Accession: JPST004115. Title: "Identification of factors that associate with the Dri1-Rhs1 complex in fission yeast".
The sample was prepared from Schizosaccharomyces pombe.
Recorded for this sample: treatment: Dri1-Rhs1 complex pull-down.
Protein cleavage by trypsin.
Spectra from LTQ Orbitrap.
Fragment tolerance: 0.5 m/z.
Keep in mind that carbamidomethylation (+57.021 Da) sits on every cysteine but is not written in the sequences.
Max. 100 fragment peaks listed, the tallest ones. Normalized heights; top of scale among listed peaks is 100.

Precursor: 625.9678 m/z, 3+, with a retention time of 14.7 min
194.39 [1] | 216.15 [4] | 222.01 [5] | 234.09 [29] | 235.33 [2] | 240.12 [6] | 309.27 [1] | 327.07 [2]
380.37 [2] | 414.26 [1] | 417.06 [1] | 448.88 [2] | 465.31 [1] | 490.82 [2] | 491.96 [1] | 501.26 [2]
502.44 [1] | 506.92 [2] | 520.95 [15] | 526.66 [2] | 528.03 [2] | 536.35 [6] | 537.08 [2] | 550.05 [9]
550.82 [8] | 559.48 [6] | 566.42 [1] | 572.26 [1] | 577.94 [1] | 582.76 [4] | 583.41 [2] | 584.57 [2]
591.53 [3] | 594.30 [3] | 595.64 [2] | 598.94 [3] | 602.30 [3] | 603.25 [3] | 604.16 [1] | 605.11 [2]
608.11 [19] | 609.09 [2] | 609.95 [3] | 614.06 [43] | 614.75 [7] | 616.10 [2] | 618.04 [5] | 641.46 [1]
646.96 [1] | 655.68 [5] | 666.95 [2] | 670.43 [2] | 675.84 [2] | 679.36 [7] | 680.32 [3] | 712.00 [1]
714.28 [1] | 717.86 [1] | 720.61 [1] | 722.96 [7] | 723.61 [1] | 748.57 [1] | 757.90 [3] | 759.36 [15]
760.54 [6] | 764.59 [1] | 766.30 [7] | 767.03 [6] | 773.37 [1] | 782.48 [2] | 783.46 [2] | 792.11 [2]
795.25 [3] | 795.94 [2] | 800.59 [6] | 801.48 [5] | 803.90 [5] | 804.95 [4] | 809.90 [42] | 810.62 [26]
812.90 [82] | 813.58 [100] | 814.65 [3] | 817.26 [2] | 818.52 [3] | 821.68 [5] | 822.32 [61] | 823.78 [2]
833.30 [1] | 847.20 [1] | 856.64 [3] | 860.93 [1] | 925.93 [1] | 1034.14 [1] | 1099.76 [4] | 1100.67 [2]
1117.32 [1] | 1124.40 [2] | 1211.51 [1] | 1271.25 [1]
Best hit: EKSSSTSESGHPISLDSK
Assignment confidence: confident, 99%
Modifications: none
Theoretical neutral mass: 1874.8858 Da
Error: -2.2 ppm
Share of listed intensity explained: 45%
Cleavages seen: 7 of 17
Species: Schizosaccharomyces pombe
Residues the ladder does not order: E1-K2, S5-E8, S9-H11, I13-D16, S17-K18
Annotated peaks: 216.15: y_2-H2O | 234.09: y_2 | 240.12: b_2-H2O | 520.95: y_10++ | 550.05: b_11-H2O++ | 559.48: b_11++ | 602.30: b_6-H2O | 608.11: b_12++ | 722.96: y_14++ | 759.36: y_7 | 760.54: y_7 M+1 | 766.30: y_15++ | 809.90: y_16++ | 812.90: b_16-H2O++ | 822.32: b_16++